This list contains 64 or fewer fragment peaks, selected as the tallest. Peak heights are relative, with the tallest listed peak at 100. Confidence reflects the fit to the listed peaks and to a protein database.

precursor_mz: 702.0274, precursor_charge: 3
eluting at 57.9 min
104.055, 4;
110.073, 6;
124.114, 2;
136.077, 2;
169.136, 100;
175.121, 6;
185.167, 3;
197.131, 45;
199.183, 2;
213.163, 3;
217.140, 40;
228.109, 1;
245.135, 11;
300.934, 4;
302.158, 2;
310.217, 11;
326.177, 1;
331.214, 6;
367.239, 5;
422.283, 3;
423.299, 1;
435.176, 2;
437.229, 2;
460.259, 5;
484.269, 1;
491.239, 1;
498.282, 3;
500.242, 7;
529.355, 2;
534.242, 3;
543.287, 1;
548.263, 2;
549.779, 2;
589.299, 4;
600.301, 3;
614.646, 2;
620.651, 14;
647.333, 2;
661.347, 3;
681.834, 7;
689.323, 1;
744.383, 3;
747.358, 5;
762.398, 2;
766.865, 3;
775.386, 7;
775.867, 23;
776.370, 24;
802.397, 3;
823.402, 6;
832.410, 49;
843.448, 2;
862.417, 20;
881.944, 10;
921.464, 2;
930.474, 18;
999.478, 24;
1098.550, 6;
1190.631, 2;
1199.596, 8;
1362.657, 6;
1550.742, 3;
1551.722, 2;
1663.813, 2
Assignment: LMPVLGMYTVHSWEEGVR (0.99)
Mods: none; Chemical formula: C95H146N24O26S2; Calculated mass: 2103.0282 Da; Mass error: +15.3 ppm; Protein: Acetaldehyde dehydrogenase (BTBSAS_20015, A0A1D2LUF8); Protein positions: 340-357; Taxon: Brochothrix thermosphacta; Neutral mass: 2103.060 Da; Order taken from the database: L1-M2, G16-V17
Explained peaks:
175.12: y1 +R
331.21: y3 +GV
460.26: y4 +E
589.30: y5 +E
775.39: y6 +W
862.42: y7 +S
999.48: y8 +H
500.24: y8²⁺
1098.55: y9 +V
549.78: y9²⁺
1199.60: y10 +T
600.30: y10²⁺
1362.66: y11 +Y
681.83: y11²⁺
747.36: y12²⁺ +M
775.87: y13²⁺ +G
1663.81: y14 +L
832.41: y14²⁺
881.94: y15²⁺ +V
930.47: y16²⁺ +P
620.65: y16³⁺
245.14: b2 +LM
491.24: y8-H2O²⁺
766.87: y13-H2O²⁺
823.40: y14-H2O²⁺
921.46: y16-H2O²⁺
217.14: a2
169.14: int. PV-CO
185.17: int. VL-CO
197.13: int. PV
213.16: int. VL
302.16: int. LGM
310.22: int. PVL
367.24: int. PVLG
498.28: int. PVLGM
661.35: int. PVLGMY
104.06: Imm-M
110.07: Imm-H
136.08: Imm-Y
776.37: y13²⁺ isotope

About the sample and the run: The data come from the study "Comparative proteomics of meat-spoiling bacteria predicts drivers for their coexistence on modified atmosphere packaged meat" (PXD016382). Sample details: material: bacterial cells; medium: meat simulation medium; time: exponential growth phase. Peptides were generated by digestion with trypsin. The fragmentation method was HCD, and the measurements were made on Q Exactive HF-X.